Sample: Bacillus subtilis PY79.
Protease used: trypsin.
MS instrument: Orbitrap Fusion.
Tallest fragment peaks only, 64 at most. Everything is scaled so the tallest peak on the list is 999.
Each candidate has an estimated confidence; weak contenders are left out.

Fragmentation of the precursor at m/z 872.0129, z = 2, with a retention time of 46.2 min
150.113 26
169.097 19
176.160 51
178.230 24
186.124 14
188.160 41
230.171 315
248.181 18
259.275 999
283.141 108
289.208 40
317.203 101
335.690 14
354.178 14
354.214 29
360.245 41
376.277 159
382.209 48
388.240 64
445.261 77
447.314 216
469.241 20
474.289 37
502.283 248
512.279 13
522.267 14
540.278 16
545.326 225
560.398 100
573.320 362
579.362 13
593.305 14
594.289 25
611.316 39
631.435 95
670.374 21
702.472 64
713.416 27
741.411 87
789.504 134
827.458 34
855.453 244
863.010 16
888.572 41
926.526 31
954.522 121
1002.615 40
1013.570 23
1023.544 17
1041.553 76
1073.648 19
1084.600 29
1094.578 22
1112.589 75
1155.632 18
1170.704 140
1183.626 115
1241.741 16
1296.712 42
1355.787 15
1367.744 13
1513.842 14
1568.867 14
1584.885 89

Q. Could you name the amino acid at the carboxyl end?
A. Lysine (K).

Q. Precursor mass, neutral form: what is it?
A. Using (m/z − 1.00728) × 2, the mass is 1742.011 Da.

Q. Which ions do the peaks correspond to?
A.
y1+ +K[TMT6plex]: 376.277
y2+ +A: 447.314
y3+ +I: 560.398
y4+ +A: 631.435
y5+ +A: 702.472
y6+ +S: 789.504
y7+ +V: 888.572
y8+ +N: 1002.615
y9+ +A: 1073.648
y10+ +P: 1170.704
y11+ +A: 1241.741
y13+ +GG: 1355.787
b1+ +[TMT6plex]-S: 317.203
b2+ +A: 388.240
b3+ +G: 445.261
b4+ +G: 502.283
b5+ +A: 573.320
b6+ +P: 670.374
b7+ +A: 741.411
b8+ +N: 855.453
b9+ +V: 954.522
b10+ +S: 1041.553
b11+ +A: 1112.589
b12+ +A: 1183.626
b13+ +I: 1296.712
b14+ +A: 1367.744
b10-H2O+: 1023.544
b11-H2O+: 1094.578
a1+: 289.208
a2+: 360.245
a4+: 474.289
a5+: 545.326
a7+: 713.416
a8+: 827.458
a9+: 926.526
a11+: 1084.600
a12+: 1155.632
p-H2O++: 863.010
int(AP): 169.097
int(PAN): 283.141
int(APAN): 354.178
int(PANV): 382.209
int(PANVS): 469.241
int(PANVSA): 540.278
intact tag: 230.171

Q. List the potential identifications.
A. [TMT6plex]-SAGGAPANVSAAIAK[TMT6plex]
Certainty: 99%